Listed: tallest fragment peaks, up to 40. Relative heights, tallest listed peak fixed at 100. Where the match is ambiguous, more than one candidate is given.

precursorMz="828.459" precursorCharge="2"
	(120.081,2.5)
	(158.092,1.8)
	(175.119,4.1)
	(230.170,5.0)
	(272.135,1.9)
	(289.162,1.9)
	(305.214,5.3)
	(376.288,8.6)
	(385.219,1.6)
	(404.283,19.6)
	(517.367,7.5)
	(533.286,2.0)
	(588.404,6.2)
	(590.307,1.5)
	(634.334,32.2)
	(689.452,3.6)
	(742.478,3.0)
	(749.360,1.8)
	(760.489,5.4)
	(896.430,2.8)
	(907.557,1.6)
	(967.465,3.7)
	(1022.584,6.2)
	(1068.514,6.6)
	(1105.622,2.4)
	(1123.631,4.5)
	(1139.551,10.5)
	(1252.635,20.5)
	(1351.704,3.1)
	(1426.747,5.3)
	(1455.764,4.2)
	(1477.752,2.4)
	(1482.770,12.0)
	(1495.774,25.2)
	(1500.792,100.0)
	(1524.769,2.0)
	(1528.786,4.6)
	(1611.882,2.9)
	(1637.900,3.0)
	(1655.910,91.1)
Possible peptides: {"[TMTpro]-VLATAFDTMLGGR": "99%"}
Cleavages seen: 10 of 12 | Protein: Heat shock 70 kDa protein 4 (HSPA4, A0A9F2KW62) | Residues: 117-129 | Taxon: Python bivittatus | Residues whose order the peaks leave open: M9-L10
Fragment ions:
y1+	175.119
y3+	289.162
y5+	533.286
y6+	634.334
y7+	749.360
y8+	896.430
y9+	967.465
y10+	1068.514
y11+	1139.551
y12+	1252.635
b1+	404.283
b2+	517.367
b3+	588.404
b4+	689.452
b5+	760.489
b6+	907.557
b7+	1022.584
b8+	1123.631
y1-NH3+	158.092
y3-NH3+	272.135
y4-NH3+	385.219
b5-H2O+	742.478
b8-H2O+	1105.622
a1+	376.288
prec+	1655.910
immonium F	120.081
cleaved tag	305.214

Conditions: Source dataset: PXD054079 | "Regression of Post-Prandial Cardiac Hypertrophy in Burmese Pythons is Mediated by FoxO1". Sample: Python bivittatus. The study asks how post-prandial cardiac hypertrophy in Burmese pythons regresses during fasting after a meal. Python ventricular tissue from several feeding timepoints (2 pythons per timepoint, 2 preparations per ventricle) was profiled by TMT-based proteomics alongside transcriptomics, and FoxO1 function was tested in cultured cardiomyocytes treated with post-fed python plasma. Sample details: material: heart ventricle tissue; mixed: pooled feeding timepoints (TMT multiplex). Enzyme: trypsin. Recorded on Q Exactive HF-X. The peak lists were processed by MaxQuant, which moves fragments of known charge to their 1+ m/z.